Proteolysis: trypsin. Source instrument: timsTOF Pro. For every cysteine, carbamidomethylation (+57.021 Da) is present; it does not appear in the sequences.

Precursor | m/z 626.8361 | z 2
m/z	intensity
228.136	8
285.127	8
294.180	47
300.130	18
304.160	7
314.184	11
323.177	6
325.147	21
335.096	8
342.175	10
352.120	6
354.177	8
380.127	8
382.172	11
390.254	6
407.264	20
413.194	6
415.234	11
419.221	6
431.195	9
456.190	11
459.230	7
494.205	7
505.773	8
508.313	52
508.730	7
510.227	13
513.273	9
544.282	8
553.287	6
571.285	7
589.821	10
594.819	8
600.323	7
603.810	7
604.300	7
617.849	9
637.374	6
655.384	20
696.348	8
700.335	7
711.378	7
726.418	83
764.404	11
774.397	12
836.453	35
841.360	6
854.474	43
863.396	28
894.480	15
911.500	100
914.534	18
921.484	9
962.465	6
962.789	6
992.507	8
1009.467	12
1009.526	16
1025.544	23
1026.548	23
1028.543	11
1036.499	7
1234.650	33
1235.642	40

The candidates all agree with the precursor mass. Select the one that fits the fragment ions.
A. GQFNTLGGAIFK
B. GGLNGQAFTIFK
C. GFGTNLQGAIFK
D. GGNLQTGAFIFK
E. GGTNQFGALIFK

Option B: GGLNGQAFTIFK. The matched b and y ions number 2 for A, 11 for B, 2 for C, 5 for D and 2 for E.

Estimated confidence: 0.99
Explained peaks:
| m/z | ion |
|---|---|
| 228.136 | b3 |
| 294.180 | y2 |
| 300.130 | NGQ internal |
| 314.184 | a4 |
| 325.147 | b4-NH3 |
| 342.175 | b4 |
| 382.172 | b5-NH3 |
| 407.264 | y3 |
| 419.221 | y7-NH3++ |
| 508.313 | y4 |
| 510.227 | b6-NH3 |
| 513.273 | y9++ |
| 589.821 | y11-NH3++ |
| 637.374 | y5-H2O |
| 655.384 | y5 |
| 726.418 | y6 |
| 836.453 | y7-H2O |
| 854.474 | y7 |
| 894.480 | y8-NH3 |
| 911.500 | y8 |
| 1025.544 | y9 |
| 1026.548 | y9 13C |